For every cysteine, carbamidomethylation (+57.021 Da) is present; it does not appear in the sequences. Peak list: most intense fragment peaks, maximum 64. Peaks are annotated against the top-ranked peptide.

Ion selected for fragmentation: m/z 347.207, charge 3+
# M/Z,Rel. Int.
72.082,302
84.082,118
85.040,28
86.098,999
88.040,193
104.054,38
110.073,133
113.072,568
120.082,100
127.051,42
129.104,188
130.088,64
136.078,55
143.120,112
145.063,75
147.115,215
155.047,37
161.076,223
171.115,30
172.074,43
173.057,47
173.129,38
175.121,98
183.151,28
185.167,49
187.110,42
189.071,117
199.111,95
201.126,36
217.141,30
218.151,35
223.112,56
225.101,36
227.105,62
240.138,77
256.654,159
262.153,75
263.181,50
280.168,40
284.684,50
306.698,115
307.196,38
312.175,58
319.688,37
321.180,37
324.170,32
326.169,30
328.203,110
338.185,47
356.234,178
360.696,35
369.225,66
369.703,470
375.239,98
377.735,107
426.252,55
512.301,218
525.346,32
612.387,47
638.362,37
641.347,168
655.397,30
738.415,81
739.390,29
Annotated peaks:
147.115 → y1 +K
655.397 → y6
328.203 → y6^2
201.126 → b2 +SL
638.362 → b6
319.688 → b6^2
129.104 → y1-H2O
130.088 → y1-NH3
262.153 → b5-H2O^2
173.129 → a2
84.082 → imm K-NH3
86.098 → imm L/I
What it could be:
1. SLSPRPASPK [25%]
2. none of these [75%]
Neutral mass: 1038.599 Da

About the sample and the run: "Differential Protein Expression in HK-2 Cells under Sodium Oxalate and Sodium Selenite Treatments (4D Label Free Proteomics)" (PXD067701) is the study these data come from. Origin (species): Homo sapiens. Experimental condition: strain: HK-2; material: cells; treatment: sodium oxalate. Proteins were digested with trypsin. These are HCD spectra acquired on Q Exactive.